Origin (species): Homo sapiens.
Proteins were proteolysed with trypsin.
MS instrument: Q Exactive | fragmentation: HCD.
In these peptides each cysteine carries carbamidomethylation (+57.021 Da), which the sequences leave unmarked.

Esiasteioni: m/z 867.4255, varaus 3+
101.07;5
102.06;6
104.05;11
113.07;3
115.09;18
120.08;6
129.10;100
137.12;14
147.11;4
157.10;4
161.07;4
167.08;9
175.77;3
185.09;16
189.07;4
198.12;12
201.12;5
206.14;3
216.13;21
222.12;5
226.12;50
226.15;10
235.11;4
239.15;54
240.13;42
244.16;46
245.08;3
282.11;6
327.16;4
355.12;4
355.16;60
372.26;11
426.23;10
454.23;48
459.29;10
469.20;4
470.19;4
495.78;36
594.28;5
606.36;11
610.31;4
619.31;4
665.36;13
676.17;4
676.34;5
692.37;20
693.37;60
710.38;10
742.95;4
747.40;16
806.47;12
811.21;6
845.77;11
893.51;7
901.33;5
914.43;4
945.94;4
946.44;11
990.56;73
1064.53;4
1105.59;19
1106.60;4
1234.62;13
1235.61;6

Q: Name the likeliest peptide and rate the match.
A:
#1 QKPQEVPQENGMEDPSISFSKPK [confident]

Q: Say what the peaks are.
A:
a1+	101.07
immonium E	102.06
immonium M	104.05
y1-H2O+	129.10
y1+	147.11
PS-CO internal	157.10
GM-CO internal	161.07
PS-H2O internal	167.08
PS internal	185.09
GM internal	189.07
PQ-CO internal	198.12
SI internal	201.12
SK internal	216.13
PQ internal	226.12
y2-H2O+	226.15
SF internal	235.11
b2-H2O+	239.15
b2-NH3+	240.13
y2+	244.16
ED internal	245.08
PQE internal	355.16
y3+	372.26
PQEV internal	454.23
y4+	459.29
PQEN internal	469.20
y9++	495.78
b5-NH3+	594.28
y5+	606.36
PSISFS internal	619.31
b6-H2O+	692.37
b6+	710.38
y8+	893.51
y17++	945.94
y9+	990.56
b9+	1064.53
y10+	1105.59
y11+	1234.62
b11+	1235.61

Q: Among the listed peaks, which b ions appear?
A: b6, b9 and b11.

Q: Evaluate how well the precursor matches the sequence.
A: m/z calculated: 867.4269. Resulting error: -1.6 ppm.

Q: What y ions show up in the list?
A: y1, y2, y3, y4, y5, y8, y9, y10, y11 and y17.